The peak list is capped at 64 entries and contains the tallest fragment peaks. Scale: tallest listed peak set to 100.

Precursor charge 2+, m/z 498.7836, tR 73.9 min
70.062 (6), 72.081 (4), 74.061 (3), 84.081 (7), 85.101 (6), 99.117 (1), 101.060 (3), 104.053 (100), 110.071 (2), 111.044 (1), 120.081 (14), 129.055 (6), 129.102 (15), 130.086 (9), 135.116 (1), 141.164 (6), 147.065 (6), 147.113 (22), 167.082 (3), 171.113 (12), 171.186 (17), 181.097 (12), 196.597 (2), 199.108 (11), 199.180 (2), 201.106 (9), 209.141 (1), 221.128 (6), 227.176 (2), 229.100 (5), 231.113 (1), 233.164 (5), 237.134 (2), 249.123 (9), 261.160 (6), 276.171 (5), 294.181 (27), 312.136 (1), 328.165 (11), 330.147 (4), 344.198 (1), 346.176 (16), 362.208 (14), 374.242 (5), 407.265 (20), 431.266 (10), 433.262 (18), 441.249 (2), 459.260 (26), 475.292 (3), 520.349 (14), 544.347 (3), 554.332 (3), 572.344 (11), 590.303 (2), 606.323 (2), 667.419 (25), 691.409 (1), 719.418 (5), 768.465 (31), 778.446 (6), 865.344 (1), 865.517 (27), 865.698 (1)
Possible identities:
- MPTFIIFK | 99%
Modifications: none
Calculated mass: 995.5514 Da
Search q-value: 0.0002
Organism: Sordaria macrospora
Termini: one end was not made by the enzyme
Order not shown by the fragments: none
Assigned peaks: imm(T) at 74.061, imm(K-NH3) at 84.081, imm(M) at 104.053, imm(F) at 120.081, y1-H2O at 129.102, y1-NH3 at 130.086, y1 at 147.113, internal PT-CO at 171.113, internal PT-H2O at 181.097, internal PT at 199.108, internal II-CO at 199.180, a2 at 201.106, internal TF-CO at 221.128, internal II at 227.176, b2 at 229.100, internal TF-H2O at 231.113, internal FI-CO at 233.164, internal TF at 249.123, internal FI at 261.160, y2-H2O at 276.171, y2 at 294.181, b3-H2O at 312.136, internal PTF-H2O at 328.165, b3 at 330.147, internal TFI-H2O at 344.198, internal PTF at 346.176, internal TFI at 362.208, internal FII at 374.242, y3 at 407.265, y7^2 at 433.262, internal PTFI at 459.260, internal TFII at 475.292, y4 at 520.349, internal PTFII at 572.344, b5 at 590.303, y5 at 667.419, y6 at 768.465, y7 at 865.517

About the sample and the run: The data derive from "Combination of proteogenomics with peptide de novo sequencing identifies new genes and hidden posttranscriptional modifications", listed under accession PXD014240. Organism of origin: Sordaria macrospora. Sample conditions: strain: R19027 (wild type); genotype: wild type; genome: PRJNA391581; material: mycelium; time: 7 days; medium: BMM liquid medium; method: trypsin digestion, pH 8. Proteins were proteolysed with trypsin.